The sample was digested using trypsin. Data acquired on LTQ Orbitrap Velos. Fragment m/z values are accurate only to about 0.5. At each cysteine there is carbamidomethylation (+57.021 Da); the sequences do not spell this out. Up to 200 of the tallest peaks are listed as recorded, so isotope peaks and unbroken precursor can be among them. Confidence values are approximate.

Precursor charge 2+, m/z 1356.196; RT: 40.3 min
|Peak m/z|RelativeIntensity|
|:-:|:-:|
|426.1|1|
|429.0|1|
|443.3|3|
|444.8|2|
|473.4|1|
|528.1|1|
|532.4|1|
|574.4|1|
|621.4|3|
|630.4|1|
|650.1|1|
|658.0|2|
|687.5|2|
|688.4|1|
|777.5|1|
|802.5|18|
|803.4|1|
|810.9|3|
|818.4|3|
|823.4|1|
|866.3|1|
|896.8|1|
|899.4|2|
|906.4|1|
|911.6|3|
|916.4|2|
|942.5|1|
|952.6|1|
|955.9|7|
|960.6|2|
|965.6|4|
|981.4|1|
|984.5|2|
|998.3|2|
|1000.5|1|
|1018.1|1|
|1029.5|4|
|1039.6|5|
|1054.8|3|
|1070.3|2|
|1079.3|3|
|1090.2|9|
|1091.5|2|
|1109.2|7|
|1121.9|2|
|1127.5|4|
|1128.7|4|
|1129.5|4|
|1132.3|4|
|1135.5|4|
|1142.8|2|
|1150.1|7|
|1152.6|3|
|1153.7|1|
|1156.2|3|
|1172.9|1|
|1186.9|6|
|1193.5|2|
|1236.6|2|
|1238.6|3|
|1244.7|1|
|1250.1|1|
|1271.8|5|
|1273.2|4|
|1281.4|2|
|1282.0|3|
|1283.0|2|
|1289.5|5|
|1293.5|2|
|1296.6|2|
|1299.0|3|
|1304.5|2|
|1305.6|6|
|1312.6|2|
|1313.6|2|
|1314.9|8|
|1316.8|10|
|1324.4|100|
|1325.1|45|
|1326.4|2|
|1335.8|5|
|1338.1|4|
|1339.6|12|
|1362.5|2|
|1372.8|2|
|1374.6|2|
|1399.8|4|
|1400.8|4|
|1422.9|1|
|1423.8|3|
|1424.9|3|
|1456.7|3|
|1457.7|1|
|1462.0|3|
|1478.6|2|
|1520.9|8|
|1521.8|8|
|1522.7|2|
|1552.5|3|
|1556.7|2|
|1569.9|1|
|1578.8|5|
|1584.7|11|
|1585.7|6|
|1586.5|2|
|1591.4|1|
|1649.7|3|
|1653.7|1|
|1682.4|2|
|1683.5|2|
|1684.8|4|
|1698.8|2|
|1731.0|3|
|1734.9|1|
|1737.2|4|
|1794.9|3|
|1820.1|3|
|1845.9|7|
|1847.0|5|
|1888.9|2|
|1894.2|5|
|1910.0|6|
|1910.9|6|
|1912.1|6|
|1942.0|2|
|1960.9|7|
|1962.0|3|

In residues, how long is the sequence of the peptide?
The peptide has 23 residues.

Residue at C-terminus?
Lysine [K].

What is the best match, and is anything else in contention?
LLIEM[Oxidation]EQRLEQGQPIDDLMPAQK
Conf.: fairly high, 90%

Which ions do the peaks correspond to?
802.5 -> y7, 1584.7 -> b13, 1910.0 -> b16, 1585.7 -> b13 isotope, 1910.9 -> b16 isotope, 1271.8 -> b10, 1127.5 -> y10, 1029.5 -> b8, 1399.8 -> b11, 1400.8 -> b11 isotope, 1456.7 -> b12, 1794.9 -> b15, 1238.6 -> y11-NH3, 443.3 -> y4, 1423.8 -> y13-NH3, 1424.9 -> y13-NH3 isotope, 1312.6 -> y12, 1313.6 -> y12 isotope, 1457.7 -> b12 isotope, 803.4 -> y7 isotope

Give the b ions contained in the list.
b8, b10, b11, b12, b13, b15 and b16.

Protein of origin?
Creatine kinase B-type (Ckb, P07335), residues 359 to 381.